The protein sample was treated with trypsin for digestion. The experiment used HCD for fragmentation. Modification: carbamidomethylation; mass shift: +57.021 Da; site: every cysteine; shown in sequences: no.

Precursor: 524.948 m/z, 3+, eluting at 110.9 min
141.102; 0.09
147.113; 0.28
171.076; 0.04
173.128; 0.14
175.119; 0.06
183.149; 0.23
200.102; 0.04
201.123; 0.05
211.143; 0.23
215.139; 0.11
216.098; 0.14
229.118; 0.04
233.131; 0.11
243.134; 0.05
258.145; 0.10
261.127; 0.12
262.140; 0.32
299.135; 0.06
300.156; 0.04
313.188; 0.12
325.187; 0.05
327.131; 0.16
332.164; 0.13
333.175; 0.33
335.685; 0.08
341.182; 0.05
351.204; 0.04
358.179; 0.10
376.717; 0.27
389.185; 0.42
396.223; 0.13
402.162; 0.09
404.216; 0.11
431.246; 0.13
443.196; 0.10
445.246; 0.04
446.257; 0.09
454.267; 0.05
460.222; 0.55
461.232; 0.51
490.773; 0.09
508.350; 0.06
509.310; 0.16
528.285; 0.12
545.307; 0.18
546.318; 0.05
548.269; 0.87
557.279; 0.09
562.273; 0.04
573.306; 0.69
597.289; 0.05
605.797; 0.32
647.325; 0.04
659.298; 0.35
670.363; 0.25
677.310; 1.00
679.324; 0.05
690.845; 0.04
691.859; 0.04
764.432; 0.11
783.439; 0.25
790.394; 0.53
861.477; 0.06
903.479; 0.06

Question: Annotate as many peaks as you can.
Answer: y1 +K at 147.11, y2 +D at 262.14, y3 +A at 333.18, y4 +A at 404.22, y5 +G at 461.23, y6 +S at 548.27, y7 +E at 677.31, y8 +I at 790.39, y9 +L at 903.48, b2 +M(ox)L at 261.13, b3 +Q at 389.19, b4 +A at 460.22, b5 +L at 573.31, b6 +P at 670.36, b7 +L at 783.44, y7-18 at 659.30, b3-64 at 325.19, b4-64 at 396.22, b4-17 at 443.20, b5-64 at 509.31, a2 at 233.13, a5 at 545.31, int LP-28 at 183.15, int QA at 200.10, int LP at 211.14, int IE-28 at 215.14, int SGA at 216.10, int IE at 243.13, int LQA at 313.19

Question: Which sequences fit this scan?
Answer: M(ox)LQALPLIESGAADK [0.99]

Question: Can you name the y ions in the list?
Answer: y1, y2, y3, y4, y5, y6, y7, y8 and y9.

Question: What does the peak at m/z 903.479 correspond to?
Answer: For m/z 903.479, the assignment is y9: the last 9 residues (LIESGAADK), charge 1+.

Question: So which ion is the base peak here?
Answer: The ion y7 gives the peak at m/z 677.310; it corresponds to the last 7 residues (ESGAADK), charge 1+.